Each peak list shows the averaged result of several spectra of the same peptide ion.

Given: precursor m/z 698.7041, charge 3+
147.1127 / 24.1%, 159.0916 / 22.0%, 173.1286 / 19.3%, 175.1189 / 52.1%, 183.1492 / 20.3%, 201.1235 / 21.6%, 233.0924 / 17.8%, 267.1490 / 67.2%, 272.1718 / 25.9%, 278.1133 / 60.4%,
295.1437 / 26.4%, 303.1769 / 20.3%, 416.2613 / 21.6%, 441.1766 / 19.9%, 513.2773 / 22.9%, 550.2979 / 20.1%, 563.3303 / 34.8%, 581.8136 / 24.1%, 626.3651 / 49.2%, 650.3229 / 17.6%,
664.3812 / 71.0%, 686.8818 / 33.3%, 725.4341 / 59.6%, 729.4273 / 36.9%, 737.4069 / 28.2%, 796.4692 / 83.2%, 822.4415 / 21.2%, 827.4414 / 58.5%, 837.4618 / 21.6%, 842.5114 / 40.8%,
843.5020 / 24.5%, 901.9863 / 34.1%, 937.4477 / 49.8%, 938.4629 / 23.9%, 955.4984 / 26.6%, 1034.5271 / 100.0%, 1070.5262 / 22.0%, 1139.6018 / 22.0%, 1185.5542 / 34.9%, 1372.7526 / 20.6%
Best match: LRGGEIVALDDQYTFLQR (very high)
Modifications: none | Theoretical neutral mass: 2093.0906 Da | Bond coverage: 13 of 17 | Protein match: Sensor protein RstB (rstB, P18392) | Order not fixed by the main ion series: L1-E5
Peak assignments:
147.1127 / 24.1% (?), 159.0916 / 22.0% (?), 173.1286 / 19.3% (?), 175.1189 / 52.1% (y1), 183.1492 / 20.3% (?), 201.1235 / 21.6% (?), 233.0924 / 17.8% (?), 267.1490 / 67.2% (?), 272.1718 / 25.9% (?), 278.1133 / 60.4% (?),
295.1437 / 26.4% (?), 303.1769 / 20.3% (y2), 416.2613 / 21.6% (y3), 441.1766 / 19.9% (?), 513.2773 / 22.9% (b5), 550.2979 / 20.1% (?), 563.3303 / 34.8% (y4), 581.8136 / 24.1% (?), 626.3651 / 49.2% (b6), 650.3229 / 17.6% (?),
664.3812 / 71.0% (y5), 686.8818 / 33.3% (?), 725.4341 / 59.6% (b7), 729.4273 / 36.9% (?), 737.4069 / 28.2% (?), 796.4692 / 83.2% (b8), 822.4415 / 21.2% (?), 827.4414 / 58.5% (y6), 837.4618 / 21.6% (?), 842.5114 / 40.8% (?),
843.5020 / 24.5% (?), 901.9863 / 34.1% (?), 937.4477 / 49.8% (?), 938.4629 / 23.9% (?), 955.4984 / 26.6% (y7), 1034.5271 / 100.0% (?), 1070.5262 / 22.0% (y8), 1139.6018 / 22.0% (b11), 1185.5542 / 34.9% (y9), 1372.7526 / 20.6% (?)

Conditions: Material from Escherichia coli was analysed. Spectra were acquired by HCD fragmentation.